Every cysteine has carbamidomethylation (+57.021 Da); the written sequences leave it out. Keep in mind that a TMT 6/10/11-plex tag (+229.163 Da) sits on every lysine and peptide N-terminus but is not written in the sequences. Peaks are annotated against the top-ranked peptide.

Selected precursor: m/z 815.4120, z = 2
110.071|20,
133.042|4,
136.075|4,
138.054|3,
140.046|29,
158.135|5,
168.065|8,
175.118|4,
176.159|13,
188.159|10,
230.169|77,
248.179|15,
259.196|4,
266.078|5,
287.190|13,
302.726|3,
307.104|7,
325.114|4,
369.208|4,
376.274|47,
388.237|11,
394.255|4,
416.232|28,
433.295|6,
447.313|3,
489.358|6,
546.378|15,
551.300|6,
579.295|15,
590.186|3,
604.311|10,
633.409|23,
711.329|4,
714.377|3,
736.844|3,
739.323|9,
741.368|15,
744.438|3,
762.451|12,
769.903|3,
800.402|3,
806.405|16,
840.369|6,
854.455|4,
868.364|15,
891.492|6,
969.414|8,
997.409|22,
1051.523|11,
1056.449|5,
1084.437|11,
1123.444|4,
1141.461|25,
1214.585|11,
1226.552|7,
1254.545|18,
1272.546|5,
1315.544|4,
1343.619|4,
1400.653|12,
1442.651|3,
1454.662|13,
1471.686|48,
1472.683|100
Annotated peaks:
376.274: y1 +K
489.358: y2 +I
546.378: y3 +G
633.409: y4 +S
762.451: y5 +E
891.492: y6 +E
1051.523: y7 +C
1214.585: y8 +Y
1343.619: y9 +E
287.190: b1 +G
416.232: b2 +E
579.295: b3 +Y
739.323: b4 +C
868.364: b5 +E
997.409: b6 +E
1084.437: b7 +S
1141.461: b8 +G
1254.545: b9 +I
744.438: y5-H2O
1123.444: b8-H2O
259.196: a1
388.237: a2
551.300: a3
711.329: a4
840.369: a5
969.414: a6
1056.449: a7
1226.552: a9
806.405: p-H2O^2
133.042: Imm-C(cam)
136.075: Imm-Y
230.169: tag ion
Likeliest peptide: GEYCEESGIK (99%)
PTMs: only the fixed ones; Calculated mass: 1628.8122 Da; Matched intensity: 55%; Backbone bonds with an ion: 9 of 9; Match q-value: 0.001; From protein: Uncharacterized protein (NEMVEDRAFT_v1g238064, A7RGF1); Residues: 163-172; Organism: Nematostella vectensis; Specificity: one end was not made by the enzyme

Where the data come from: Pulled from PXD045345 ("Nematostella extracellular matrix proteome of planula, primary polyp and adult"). Sample source (organism): Nematostella vectensis. Conditions of this sample: material: decellularized mesoglea (extracellular matrix). The proteins underwent trypsin digestion. Measured on Q Exactive.